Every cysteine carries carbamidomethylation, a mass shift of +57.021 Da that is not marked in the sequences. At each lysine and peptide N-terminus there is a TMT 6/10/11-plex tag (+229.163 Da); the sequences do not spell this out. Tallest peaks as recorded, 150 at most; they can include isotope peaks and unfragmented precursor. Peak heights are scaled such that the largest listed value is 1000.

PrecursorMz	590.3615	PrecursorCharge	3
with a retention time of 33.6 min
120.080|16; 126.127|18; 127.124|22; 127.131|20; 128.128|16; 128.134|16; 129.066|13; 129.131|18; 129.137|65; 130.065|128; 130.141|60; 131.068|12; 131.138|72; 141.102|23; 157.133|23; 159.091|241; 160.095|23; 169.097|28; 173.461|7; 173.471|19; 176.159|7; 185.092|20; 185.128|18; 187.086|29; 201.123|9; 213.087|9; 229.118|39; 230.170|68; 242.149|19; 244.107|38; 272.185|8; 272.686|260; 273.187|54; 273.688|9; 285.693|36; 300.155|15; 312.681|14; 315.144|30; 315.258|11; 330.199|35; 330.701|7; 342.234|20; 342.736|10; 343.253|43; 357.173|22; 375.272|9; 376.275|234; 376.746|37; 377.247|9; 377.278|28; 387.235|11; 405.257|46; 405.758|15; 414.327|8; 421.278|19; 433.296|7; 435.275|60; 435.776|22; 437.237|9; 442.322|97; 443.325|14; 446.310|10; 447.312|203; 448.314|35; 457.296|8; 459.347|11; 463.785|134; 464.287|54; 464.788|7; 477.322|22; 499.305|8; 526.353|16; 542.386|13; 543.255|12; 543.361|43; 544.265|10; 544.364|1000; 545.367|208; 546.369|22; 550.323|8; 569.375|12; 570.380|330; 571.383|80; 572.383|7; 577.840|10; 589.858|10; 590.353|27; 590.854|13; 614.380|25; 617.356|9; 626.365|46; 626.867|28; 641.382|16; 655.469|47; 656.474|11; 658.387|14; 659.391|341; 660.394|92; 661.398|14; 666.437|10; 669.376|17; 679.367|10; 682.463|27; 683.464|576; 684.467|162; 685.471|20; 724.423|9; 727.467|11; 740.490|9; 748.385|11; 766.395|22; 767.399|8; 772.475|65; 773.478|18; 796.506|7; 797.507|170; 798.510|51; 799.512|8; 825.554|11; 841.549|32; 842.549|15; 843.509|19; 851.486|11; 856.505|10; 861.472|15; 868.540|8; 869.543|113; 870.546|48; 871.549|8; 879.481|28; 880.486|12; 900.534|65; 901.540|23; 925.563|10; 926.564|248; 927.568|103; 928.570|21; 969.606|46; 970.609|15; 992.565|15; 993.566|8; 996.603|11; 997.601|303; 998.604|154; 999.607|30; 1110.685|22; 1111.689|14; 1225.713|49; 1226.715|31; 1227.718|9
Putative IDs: {"LVQLWGAIDPAK": "99%"}
Mods: only the fixed ones
Error: -1.5 ppm
Backbone bonds with an ion: 11 of 11
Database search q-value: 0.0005
Protein match: Uncharacterized protein (CTHT_0060070, G0SEX8)
Location: 284-295
Neutral mass: 1768.063 Da
Order not shown by the fragments: none
Annotated peaks:
126.13	tag reporter
127.12	tag reporter
127.13	tag reporter
128.13	tag reporter
128.13	tag reporter
129.07	int(GA)
129.13	tag reporter
129.14	tag reporter
130.14	tag reporter
131.14	tag reporter
141.10	int(PA-CO)
157.13	int(AI-CO)
159.09	immonium W
160.10	immonium W 13C
169.10	int(PA)
185.09	int(DP-CO)
185.13	int(AI)
201.12	int(ID-CO)
213.09	int(DP)
229.12	int(ID)
230.17	intact tag
242.15	int(QL)
244.11	int(WG)
272.69	y3++
273.19	y3++ 13C
273.69	y3++ 13C2
300.16	int(AID)
315.14	int(WGA)
315.26	a1
330.20	y4++
330.70	y4++ 13C
343.25	b1
357.17	int(GAID)
376.28	y1
377.28	y1 13C
414.33	a2
442.32	b2
443.33	b2 13C
447.31	y2
448.31	y2 13C
526.35	y3-H2O
542.39	a3
544.36	y3
545.37	y3 13C
546.37	y3 13C2
570.38	b3
571.38	b3 13C
572.38	b3 13C2
641.38	y4-H2O
655.47	a4
656.47	a4 13C
659.39	y4
660.39	y4 13C
661.40	y4 13C2
666.44	b4-NH3
683.46	b4
684.47	b4 13C
685.47	b4 13C2
772.48	y5
773.48	y5 13C
841.55	a5
842.55	a5 13C
843.51	y6
869.54	b5
870.55	b5 13C
871.55	b5 13C2
900.53	y7
901.54	y7 13C
926.56	b6
927.57	b6 13C
928.57	b6 13C2
969.61	a7
970.61	a7 13C
997.60	b7
998.60	b7 13C
999.61	b7 13C2
1110.69	b8
1111.69	b8 13C
1225.71	b9
1226.72	b9 13C
1227.72	b9 13C2

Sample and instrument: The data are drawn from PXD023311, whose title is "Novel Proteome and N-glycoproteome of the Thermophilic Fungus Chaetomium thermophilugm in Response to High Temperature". Derived from Thermochaetoides thermophila. Digestion of the proteins employed trypsin. The measurements used Q Exactive Plus as the mass spectrometer and HCD for fragmentation.